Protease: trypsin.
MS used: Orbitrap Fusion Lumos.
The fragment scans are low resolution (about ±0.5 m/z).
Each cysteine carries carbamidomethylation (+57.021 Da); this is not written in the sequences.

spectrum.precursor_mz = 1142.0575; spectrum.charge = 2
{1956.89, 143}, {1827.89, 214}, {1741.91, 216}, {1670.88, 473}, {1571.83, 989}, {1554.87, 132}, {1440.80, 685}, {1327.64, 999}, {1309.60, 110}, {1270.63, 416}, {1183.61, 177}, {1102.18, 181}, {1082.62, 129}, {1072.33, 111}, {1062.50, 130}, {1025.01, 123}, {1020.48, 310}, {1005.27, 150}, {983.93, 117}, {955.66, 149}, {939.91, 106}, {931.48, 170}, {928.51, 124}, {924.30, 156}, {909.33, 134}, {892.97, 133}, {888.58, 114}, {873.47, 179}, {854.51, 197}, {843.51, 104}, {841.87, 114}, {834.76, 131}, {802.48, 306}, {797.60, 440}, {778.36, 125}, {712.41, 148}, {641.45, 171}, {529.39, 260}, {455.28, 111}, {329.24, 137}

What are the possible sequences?
ALAAGASAVMLGSYFAGTDEAPGR (confidence 0.99)

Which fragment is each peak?
y3 = 329.24 | y5 = 529.39 | y8 = 802.48 | y9 = 873.47 | y10 = 1020.48 | y11 = 1183.61 | y12 = 1270.63 | y13 = 1327.64 | y14 = 1440.80 | y15 = 1571.83 | y16 = 1670.88 | y17 = 1741.91 | y20 = 1956.89 | b6 = 455.28 | b9 = 712.41 | b10 = 843.51 | y13-H2O = 1309.60 | b13-H2O = 1082.62 | a11 = 928.51